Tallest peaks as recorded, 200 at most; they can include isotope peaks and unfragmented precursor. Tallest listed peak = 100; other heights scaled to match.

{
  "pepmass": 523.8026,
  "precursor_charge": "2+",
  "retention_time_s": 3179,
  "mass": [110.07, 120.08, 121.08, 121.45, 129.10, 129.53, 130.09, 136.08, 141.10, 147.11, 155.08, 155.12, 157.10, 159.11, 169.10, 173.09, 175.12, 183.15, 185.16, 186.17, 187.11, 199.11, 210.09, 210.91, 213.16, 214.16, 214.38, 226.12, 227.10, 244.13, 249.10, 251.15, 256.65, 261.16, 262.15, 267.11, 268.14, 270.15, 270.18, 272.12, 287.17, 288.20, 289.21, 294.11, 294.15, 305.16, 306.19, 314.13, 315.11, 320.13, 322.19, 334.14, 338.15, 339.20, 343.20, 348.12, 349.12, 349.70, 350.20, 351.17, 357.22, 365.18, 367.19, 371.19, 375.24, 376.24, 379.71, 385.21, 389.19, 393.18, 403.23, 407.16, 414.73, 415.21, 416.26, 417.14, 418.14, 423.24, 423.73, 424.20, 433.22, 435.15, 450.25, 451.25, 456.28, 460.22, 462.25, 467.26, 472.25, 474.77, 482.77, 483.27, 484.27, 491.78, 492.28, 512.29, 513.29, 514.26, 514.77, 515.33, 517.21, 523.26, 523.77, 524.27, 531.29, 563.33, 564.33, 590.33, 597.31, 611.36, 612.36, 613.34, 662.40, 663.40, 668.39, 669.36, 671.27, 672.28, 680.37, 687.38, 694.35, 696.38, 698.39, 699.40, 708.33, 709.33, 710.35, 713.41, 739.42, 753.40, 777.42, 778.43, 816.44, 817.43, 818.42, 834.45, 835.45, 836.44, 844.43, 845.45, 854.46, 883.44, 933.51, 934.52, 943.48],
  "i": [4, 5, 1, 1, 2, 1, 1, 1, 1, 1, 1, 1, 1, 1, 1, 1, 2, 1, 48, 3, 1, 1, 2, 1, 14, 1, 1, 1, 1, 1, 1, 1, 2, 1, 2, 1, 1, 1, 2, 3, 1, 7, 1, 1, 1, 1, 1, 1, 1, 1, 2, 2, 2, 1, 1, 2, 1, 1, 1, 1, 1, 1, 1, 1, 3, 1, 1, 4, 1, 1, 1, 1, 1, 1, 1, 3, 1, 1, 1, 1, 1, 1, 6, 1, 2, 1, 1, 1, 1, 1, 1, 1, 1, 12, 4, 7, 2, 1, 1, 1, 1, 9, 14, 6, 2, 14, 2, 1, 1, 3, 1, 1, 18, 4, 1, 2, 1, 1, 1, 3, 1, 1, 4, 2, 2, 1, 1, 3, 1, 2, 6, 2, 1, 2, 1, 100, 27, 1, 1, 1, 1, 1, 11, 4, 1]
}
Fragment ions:
322.19,y2
450.25,y3
563.33,y4
662.40,y5
777.42,y6
834.45,y7
933.51,y8
467.26,y8++
213.16,b2
270.18,b3
385.21,b4
484.27,b5
305.16,y2-NH3
433.22,y3-NH3
816.44,y7-H2O
817.43,y7-NH3
367.19,b4-H2O
185.16,a2
456.28,a5
129.10,int. VG-CO
157.10,int. VG
272.12,int. VGD
371.19,int. VGDV
120.08,imm. F
121.08,imm. F isotope
186.17,a2 isotope
214.16,b2 isotope
451.25,y3 isotope
564.33,y4 isotope
663.40,y5 isotope
778.43,y6 isotope
835.45,y7 isotope
836.44,y7 2nd isotope
934.52,y8 isotope
Candidate peptides:
- LVGDVIQRF, probability 99%
Mods: none; Formula: C48H79N13O13; Precursor mass error: -1.3 ppm; Intensity explained: 65%; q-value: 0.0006; Source protein: Nucleoside diphosphate kinase, mitochondrial (NME4, O00746); Protein positions: 53-61; Taxon: Homo sapiens; Neutral mass: 1045.591 Da; Order not shown by the fragments: R8-F9

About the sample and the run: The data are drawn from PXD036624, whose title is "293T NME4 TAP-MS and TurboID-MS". Species: Homo sapiens. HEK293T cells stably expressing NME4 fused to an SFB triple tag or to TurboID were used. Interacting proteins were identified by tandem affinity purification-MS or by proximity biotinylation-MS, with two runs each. Sample details: strain: HEK293T; material: cells; treatment: bait: NME4. Digestion protease: trypsin. The mass spectrometer used was Q Exactive HF, with HCD as the fragmentation method.